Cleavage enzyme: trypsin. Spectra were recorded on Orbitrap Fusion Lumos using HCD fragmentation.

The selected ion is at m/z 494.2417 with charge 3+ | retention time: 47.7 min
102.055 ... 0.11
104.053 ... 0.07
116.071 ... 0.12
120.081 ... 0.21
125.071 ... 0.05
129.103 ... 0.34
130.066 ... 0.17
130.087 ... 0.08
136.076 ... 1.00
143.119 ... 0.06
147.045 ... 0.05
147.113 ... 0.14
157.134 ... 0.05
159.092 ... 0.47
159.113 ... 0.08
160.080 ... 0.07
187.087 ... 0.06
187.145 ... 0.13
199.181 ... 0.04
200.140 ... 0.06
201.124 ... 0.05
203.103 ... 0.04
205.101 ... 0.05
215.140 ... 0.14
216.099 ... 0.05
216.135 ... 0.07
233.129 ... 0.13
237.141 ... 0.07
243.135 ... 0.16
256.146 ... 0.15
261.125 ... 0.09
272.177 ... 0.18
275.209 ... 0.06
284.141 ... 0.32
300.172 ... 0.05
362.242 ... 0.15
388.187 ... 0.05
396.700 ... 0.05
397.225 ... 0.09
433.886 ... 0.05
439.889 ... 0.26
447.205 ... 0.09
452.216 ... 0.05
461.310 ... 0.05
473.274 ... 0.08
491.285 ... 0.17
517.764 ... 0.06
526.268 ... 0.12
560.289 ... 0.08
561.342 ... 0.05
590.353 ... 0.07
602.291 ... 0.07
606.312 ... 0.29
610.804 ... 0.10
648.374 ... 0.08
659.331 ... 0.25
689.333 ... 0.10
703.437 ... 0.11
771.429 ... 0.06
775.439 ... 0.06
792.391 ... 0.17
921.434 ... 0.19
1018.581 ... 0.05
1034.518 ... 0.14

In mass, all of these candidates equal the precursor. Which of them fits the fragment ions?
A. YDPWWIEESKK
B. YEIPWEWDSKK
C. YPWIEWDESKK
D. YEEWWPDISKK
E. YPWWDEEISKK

Answer: C
b and y ions matched: 5 for A, 7 for B, 16 for C, 5 for D and 9 for E.

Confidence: near certain
Marked peaks:
- imm Y, 136.076
- imm W, 159.092
- y1-H2O, 129.103
- int. PW, 284.141
- y5, 606.312
- y10(3+), 439.889
- y10(2+), 659.331
- y7, 921.434
- int. WI-CO, 272.177
- y4, 491.285
- y6, 792.391
- int. IE, 243.135
- int. PW-CO, 256.146
- y3, 362.242
- y8, 1034.518
- int. IE-CO, 215.140
- y1, 147.113
- a2, 233.129
- int. PWIE, 526.268
- imm E, 102.055
- y9(2+), 610.804
- b5, 689.333
- int. PWI, 397.225
- b3, 447.205
- b2, 261.125
- b4, 560.289
- y4-H2O, 473.274
- y1-NH3, 130.087
- y4-H2O(2+), 237.141
- y9-NH3(2+), 602.291
- int. SK, 216.135
- y2, 275.209
- y8(2+), 517.764
- int. WI, 300.172
- y7-H2O(2+), 452.216
- y6(2+), 396.700
- y6-NH3(2+), 388.187